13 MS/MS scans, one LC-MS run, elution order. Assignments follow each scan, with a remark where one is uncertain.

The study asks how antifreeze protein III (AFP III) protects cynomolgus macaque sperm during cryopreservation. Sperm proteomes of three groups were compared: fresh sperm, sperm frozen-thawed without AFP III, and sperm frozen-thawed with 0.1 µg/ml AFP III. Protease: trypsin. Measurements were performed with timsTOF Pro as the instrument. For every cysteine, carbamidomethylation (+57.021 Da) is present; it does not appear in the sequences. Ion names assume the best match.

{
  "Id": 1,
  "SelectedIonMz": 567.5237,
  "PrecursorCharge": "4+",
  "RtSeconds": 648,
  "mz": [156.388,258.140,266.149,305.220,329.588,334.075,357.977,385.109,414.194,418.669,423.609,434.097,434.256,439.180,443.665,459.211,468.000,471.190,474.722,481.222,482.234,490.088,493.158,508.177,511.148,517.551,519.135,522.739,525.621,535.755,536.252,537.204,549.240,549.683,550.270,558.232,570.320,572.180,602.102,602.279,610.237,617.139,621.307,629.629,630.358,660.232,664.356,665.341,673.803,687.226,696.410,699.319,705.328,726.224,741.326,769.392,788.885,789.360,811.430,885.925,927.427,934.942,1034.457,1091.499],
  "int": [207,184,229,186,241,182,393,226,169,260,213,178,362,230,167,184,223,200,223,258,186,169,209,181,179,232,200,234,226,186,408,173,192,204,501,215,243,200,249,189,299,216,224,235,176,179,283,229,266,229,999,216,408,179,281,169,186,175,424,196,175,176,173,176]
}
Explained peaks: none made
Potential peptides: no reliable match

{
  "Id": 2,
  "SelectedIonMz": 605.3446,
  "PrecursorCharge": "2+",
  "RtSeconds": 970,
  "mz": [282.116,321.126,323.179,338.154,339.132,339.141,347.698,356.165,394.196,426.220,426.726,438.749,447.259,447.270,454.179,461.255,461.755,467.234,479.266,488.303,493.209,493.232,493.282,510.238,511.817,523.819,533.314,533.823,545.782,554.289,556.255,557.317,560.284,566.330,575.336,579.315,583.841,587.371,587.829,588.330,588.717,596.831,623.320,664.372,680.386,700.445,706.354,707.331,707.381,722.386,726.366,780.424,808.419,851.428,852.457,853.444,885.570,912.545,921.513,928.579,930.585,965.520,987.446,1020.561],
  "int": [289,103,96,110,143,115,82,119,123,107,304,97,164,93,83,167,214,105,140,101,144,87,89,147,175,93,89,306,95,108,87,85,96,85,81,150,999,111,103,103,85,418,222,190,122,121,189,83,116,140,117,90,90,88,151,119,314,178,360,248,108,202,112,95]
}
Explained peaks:
y4 488.30
y5 587.37
y6 700.45
y8 928.58
y9^2 533.31
b3 282.12
b4 339.14
b5 510.24
b6 623.32
b7 722.39
b8 851.43
b8^2 426.22
b4-18 321.13
b5-17 493.21
parent-17^2 596.83
int(HGK(carb)I) 479.27
Potential peptides:
1. GSHGK(carb)IVELVK [90%]
Mods: carbamylation on K5 | Intensity explained: 26% | Bonds covered: 7 of 10 | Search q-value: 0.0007 | Stretches of unproven order: G1-S2, L9-K11

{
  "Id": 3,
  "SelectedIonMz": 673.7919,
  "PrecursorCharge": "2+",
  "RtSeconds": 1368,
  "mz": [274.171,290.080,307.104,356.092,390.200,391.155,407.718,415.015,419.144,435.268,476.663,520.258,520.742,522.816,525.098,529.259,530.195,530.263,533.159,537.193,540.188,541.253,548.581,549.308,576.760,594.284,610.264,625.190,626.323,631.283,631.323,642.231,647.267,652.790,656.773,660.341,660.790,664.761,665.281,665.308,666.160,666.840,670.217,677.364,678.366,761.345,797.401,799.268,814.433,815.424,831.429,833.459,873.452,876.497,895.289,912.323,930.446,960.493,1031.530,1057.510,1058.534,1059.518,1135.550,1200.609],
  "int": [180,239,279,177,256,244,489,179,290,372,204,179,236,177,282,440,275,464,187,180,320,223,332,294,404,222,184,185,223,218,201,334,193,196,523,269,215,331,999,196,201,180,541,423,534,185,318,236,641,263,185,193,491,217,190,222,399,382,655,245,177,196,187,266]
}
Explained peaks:
y3 435.27
y4 549.31
y5 677.36
y6 814.43
y6^2 407.72
y8 1057.51
y8^2 529.26
b2 290.08
b4 533.16
b5 670.22
b7 912.32
b8^2 530.20
y5-17 660.34
y6-17 797.40
y8-18^2 520.26
y8-17^2 520.74
b7-17 895.29
parent-17^2 665.28
Potential peptides:
1. CEQDHQNFLR [99%]
Mods: only the fixed ones | Intensity explained: 35% | Bonds covered: 6 of 9 | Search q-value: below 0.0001 | Stretches of unproven order: C1-E2, Q3-D4, L9-R10

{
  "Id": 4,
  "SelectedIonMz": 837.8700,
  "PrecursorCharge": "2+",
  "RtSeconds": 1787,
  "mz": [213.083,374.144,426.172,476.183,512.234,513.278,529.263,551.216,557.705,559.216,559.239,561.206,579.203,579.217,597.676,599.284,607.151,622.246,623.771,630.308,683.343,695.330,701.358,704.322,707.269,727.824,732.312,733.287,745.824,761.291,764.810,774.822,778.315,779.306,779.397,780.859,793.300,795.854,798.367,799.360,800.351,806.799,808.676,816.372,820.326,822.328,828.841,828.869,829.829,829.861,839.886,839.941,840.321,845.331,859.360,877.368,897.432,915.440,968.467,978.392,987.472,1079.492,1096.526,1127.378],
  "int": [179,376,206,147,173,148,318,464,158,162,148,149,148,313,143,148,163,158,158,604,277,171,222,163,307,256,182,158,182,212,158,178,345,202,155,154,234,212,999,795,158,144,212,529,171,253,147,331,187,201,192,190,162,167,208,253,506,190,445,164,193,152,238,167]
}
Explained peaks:
y4 529.26
y5 630.31
y6 701.36
y7 798.37
y8 897.43
y9 968.47
y10 1096.53
y13^2 727.82
b5 579.22
b6 707.27
b7 778.32
b8 877.37
y4-17 512.23
y6-18 683.34
y10-17 1079.49
y14-18^2 800.35
b5-18 561.21
b7-17 761.29
b8-18 859.36
a5 551.22
parent-18^2 828.87
Potential peptides:
1. GYDGWQAVD(-h2o)ATPQER [70%]
2. GYDGWQAVDAT(-h2o)PQER [15%]

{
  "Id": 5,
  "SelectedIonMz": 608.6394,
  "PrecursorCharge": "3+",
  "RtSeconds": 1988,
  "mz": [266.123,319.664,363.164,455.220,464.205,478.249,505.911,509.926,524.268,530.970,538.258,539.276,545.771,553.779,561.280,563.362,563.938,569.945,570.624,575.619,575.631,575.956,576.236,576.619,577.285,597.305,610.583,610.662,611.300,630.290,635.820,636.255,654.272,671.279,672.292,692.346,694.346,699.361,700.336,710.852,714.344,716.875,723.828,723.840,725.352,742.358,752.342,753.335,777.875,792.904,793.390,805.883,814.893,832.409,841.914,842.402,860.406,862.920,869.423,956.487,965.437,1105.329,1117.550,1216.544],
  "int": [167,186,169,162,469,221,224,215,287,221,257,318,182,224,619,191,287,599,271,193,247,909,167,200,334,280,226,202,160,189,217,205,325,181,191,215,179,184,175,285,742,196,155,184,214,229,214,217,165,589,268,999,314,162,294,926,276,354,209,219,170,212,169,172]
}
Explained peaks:
y4 464.21
y5 577.29
y6 714.34
y7 842.40
y8^2 478.25
y11^2 635.82
y12^2 700.34
y15^2 862.92
y15^3 575.62
b8 869.42
y14-17^2 805.88
b7-18 752.34
b7-17 753.34
int(PGK(carb)E) 455.22
Potential peptides:
1. VPGK(carb)ETDVLQHLSDSR [80%]

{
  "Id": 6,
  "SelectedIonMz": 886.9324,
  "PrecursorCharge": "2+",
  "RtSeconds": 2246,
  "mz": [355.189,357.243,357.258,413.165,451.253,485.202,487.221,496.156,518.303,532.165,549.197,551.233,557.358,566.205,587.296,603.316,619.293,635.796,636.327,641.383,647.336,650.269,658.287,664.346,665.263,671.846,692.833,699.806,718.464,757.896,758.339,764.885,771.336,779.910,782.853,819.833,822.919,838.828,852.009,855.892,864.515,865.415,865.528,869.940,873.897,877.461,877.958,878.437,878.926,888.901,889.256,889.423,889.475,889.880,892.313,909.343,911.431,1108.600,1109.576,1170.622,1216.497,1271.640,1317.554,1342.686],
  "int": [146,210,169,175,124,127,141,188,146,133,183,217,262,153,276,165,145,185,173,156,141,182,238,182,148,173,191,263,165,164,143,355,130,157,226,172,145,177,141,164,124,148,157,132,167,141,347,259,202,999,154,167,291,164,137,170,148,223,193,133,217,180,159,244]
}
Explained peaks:
y3 357.24
y5 557.36
y8 864.52
y10 1108.60
y11 1271.64
y11^2 636.33
y12 1342.69
y12^2 671.85
y14^2 764.89
b6 665.26
b8 909.34
b11 1216.50
b12 1317.55
b4-18 413.17
b12-18^2 650.27
b13-18^2 699.81
parent-17^2 878.44
Potential peptides:
1. EDSVAYEDHGITVLPK [80%]

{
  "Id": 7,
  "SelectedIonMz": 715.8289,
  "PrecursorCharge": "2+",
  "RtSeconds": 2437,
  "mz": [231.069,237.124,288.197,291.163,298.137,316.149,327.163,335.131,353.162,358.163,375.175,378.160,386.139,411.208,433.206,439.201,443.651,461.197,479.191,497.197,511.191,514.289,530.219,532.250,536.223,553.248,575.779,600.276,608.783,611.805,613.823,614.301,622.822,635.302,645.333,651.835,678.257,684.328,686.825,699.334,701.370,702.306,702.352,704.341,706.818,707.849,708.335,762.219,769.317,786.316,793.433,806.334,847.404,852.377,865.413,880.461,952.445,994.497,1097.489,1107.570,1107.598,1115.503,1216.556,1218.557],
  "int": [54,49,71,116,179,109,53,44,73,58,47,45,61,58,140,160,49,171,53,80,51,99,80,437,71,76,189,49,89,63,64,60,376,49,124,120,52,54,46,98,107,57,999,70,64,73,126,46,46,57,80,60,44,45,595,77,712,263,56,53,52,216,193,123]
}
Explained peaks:
y5 532.25
y6 645.33
y7 702.35
y8 865.41
y8^2 433.21
y9 952.45
y10 1115.50
y11 1216.56
y11^2 608.78
b3 316.15
b7 786.32
y8-18 847.40
y10-18 1097.49
b3-18 298.14
b4-18 461.20
parent-18^2 706.82
Potential peptides:
1. DVTYSYGLGS(-h2o)CVK [85%]
Mods: dehydration on S10 | Intensity explained: 51% | Bonds covered: 7 of 12 | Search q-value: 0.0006 | Stretches of unproven order: D1-V2, G9-K13

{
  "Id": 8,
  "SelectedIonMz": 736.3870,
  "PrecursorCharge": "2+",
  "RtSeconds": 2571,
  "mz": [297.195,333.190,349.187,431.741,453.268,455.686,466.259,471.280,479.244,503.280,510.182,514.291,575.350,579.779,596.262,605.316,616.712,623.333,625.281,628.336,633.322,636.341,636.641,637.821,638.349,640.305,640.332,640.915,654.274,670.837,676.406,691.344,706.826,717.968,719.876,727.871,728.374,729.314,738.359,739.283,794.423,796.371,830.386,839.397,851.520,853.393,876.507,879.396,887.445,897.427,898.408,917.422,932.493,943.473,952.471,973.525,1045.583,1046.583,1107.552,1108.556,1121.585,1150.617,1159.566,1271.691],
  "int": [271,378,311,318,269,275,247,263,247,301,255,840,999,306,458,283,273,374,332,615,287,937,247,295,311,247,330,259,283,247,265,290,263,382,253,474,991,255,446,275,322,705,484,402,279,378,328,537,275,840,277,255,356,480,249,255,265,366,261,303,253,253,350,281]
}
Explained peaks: none made
Potential peptides: none found

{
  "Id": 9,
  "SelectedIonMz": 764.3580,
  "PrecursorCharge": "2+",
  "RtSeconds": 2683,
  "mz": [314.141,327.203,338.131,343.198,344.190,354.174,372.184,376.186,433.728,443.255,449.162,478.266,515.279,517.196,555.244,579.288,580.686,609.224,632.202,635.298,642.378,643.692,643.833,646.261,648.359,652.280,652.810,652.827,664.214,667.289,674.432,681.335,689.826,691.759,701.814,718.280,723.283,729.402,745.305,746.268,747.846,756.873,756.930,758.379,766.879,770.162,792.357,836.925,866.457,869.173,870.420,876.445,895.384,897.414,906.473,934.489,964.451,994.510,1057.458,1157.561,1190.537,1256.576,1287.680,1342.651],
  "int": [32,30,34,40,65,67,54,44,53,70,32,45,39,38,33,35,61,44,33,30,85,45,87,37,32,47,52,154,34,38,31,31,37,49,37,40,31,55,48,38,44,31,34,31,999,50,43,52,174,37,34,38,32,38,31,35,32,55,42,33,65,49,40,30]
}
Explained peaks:
y4 478.27
y9 1057.46
y12 1342.65
b4 372.18
b4-18 354.17
a4 344.19
Potential peptides:
1. ANSVVSDM(ox)MVSIMK [25%]
2. ANSVVSDMM(ox)VSIMK [25%]

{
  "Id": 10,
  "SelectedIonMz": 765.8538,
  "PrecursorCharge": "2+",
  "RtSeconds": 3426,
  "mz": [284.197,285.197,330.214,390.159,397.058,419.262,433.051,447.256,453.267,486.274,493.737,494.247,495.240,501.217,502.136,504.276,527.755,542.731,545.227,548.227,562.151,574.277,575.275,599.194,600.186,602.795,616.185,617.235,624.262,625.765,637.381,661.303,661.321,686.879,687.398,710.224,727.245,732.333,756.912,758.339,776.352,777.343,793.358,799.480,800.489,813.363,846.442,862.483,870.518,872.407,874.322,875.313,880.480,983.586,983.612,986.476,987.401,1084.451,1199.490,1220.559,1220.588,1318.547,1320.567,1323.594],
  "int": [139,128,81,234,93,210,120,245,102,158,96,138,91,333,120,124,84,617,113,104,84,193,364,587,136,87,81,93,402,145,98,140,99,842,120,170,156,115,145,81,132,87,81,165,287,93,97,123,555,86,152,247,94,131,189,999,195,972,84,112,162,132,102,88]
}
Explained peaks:
y3 502.14
y4 599.19
y5 727.25
y6 874.32
y7 987.40
y8 1084.45
y8^2 542.73
y9^2 624.26
y10 1318.55
b3 284.20
b4 447.26
y4-98 501.22
y5-17 710.22
y8-98 986.48
y8-98^2 493.74
y9-98^2 575.28
y10-98 1220.59
a4 419.26
Potential peptides:
1. VIAYPLFQPCS(ph)R [99%]
Mods: phosphorylation on S11 | Intensity explained: 47% | Bonds covered: 8 of 11 | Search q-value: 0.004 | Stretches of unproven order: V1-I2, C10-R12

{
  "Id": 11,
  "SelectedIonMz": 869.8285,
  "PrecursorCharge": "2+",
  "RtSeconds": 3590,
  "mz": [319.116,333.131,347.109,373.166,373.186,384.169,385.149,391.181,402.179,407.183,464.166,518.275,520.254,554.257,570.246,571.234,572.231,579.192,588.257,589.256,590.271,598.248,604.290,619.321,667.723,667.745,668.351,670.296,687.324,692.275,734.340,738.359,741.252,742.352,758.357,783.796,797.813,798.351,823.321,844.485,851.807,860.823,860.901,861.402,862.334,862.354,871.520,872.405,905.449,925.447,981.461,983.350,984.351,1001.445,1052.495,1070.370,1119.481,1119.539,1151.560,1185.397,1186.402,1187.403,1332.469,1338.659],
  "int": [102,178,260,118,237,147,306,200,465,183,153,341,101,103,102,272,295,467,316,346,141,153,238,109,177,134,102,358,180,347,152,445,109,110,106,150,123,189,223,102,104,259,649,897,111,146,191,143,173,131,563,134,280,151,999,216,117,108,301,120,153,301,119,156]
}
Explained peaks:
y4 579.19
y5 692.28
y6 823.32
y7 983.35
y8 1070.37
y9 1185.40
y10 1332.47
y12^2 783.80
b4 407.18
b5 554.26
y3-18 464.17
parent-18^2 860.82
y9 isotope 1186.40
Potential peptides:
1. ATSFFDSCMLD(-h2o)M(ox)CR [35%]

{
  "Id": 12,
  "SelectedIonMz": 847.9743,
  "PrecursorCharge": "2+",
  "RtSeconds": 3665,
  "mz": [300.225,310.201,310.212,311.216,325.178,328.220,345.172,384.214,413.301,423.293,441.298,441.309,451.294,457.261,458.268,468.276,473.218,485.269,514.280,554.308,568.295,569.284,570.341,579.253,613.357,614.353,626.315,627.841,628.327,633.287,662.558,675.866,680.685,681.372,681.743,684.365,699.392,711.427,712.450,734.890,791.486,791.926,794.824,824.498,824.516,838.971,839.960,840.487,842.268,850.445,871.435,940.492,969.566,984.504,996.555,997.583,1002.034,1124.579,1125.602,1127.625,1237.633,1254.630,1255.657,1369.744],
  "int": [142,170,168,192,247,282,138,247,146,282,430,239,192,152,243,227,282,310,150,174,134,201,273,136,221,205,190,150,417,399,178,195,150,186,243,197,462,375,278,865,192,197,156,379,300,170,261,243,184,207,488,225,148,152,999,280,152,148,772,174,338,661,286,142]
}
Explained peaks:
y4 384.21
y5 485.27
y7 711.43
y8 824.52
y10 996.56
y11 1125.60
y12 1254.63
y12^2 627.84
y13^2 684.37
y14^2 734.89
b3 328.22
b4 441.31
b5 570.34
b6 699.39
b8 871.44
b9 984.50
y11-18^2 554.31
y12-17 1237.63
y13-17^2 675.87
b3-18 310.21
b4-18 423.29
b6-18 681.37
a3 300.23
parent-18^2 838.97
int(ITLE) 457.26
int(TLEE) 473.22
Potential peptides:
1. IITLEEGDIILTGT(-h2o)PK [70%]
2. IITLEEGDIILT(-h2o)GTPK [15%]

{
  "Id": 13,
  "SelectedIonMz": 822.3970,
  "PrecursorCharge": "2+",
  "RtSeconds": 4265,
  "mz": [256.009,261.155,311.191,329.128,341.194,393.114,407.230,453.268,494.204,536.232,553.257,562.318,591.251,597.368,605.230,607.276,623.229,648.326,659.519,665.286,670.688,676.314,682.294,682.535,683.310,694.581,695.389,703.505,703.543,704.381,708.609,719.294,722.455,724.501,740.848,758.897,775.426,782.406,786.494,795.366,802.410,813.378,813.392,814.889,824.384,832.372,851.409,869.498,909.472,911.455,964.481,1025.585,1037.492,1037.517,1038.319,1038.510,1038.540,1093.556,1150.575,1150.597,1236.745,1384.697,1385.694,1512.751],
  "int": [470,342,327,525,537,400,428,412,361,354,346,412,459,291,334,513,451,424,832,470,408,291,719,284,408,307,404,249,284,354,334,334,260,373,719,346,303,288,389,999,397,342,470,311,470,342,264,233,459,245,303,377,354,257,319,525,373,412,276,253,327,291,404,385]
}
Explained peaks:
y2 261.16
y4 553.26
y5 682.29
y8 1037.52
y9 1150.60
y11 1384.70
y12 1512.75
b4 494.20
y4-17 536.23
y5-17 665.29
b3-18 329.13
b6-17 719.29
parent-18^2 813.39
y11 isotope 1385.69
Potential peptides:
1. MQSFLELLEYENK [99%]
Mods: none | Intensity explained: 22% | Bonds covered: 7 of 12 | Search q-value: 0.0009 | Stretches of unproven order: S3-F4, E6-L8, Y10-E11, N12-K13